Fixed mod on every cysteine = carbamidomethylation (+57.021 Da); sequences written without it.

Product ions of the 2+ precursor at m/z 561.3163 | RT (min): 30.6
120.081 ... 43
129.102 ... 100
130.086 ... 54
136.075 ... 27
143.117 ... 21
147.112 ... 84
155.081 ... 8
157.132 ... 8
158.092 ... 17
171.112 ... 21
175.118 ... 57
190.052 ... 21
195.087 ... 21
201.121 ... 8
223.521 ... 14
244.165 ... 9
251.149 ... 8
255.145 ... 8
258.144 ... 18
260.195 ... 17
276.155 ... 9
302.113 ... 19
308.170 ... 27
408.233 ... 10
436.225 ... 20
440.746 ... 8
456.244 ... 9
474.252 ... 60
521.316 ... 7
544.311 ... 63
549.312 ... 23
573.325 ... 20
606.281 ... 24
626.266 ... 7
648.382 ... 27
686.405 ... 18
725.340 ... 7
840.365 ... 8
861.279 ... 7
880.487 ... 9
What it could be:
1. GAIGHIVPTEK (firm)
Chemical formula: C50H84N14O15
Mass error: -5.4 ppm
Share of listed intensity explained: 53%
Backbone bonds with an ion: 6 of 10
Protein match: WD repeat- and FYVE domain-containing protein 4 (Wdfy4, E9Q2M9)
Location: 2874-2884
Protein's organism: Mus musculus
Precursor neutral mass: 1120.618 Da
Order not shown by the fragments: G1-I3, G4-H5, P8-T9
Fragment assignments: {"147.11": "y(1) +K", "276.16": "y(2) +E", "474.25": "y(4) +PT", "573.33": "y(5) +V", "686.41": "y(6) +I", "880.49": "y(8) +GH", "440.75": "y(8)^2+", "436.23": "b(5)", "549.31": "b(6) +I", "648.38": "b(7) +V", "129.10": "y(1)-H2O", "130.09": "y(1)-NH3", "258.14": "y(2)-H2O", "456.24": "y(4)-H2O", "408.23": "a(5)", "521.32": "a(6)", "308.17": "int. IGH"}

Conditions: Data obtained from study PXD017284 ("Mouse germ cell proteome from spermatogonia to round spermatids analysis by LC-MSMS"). Source organism: Mus musculus. Sample conditions: material: male germ cells; fraction: fraction 2. Digestion of the proteins employed trypsin. Data were collected with HCD fragmentation on Q Exactive HF.